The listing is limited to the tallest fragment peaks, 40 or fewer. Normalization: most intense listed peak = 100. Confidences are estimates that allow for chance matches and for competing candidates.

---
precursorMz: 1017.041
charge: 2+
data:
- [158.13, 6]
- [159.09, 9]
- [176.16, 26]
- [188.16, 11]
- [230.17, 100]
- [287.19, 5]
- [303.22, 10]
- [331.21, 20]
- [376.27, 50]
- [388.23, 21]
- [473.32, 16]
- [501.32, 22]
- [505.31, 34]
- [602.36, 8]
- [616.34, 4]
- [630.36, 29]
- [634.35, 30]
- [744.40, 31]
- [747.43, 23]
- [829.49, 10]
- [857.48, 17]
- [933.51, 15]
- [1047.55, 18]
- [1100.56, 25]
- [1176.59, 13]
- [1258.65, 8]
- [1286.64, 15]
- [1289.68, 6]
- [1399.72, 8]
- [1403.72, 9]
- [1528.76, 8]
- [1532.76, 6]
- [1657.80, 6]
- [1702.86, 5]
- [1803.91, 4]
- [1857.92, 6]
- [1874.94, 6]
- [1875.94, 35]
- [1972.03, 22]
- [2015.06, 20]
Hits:
1. [+229.1629]-TGLENLENWLEEK[+229.1629] (very likely)
Mods: a TMT 6/10/11-plex tag on the N-terminus and a TMT 6/10/11-plex tag on K13
Chemical formula: C85[13C]8H147N19[15N]2O29
Intensity explained: 80%
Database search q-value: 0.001
Species: Nematostella vectensis
Order not fixed by the main ion series: none
Assigned peaks: 230.17 whole tag, 376.27 y1, 505.31 y2, 744.40 b5, 634.35 y3, 630.36 b4, 1100.56 b8, 747.43 y4, 501.32 b3, 388.23 b2, 331.21 b1, 1047.55 y6, 857.48 b6, 473.32 a3, 933.51 y5, 1286.64 b9, 1176.59 y7, 303.22 a1, 829.49 a6, 1403.72 y9, 159.09 imm(W), 1528.76 b11, 1399.72 b10, 602.36 a4, 1258.65 a9, 1289.68 y8, 1532.76 y10, 1657.80 b12, 1702.86 y12, 616.34 y3-H2O

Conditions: Biological source: Nematostella vectensis. Conditions of this sample: material: decellularized mesoglea (extracellular matrix). Protein digestion was performed with trypsin. These spectra were measured on Q Exactive.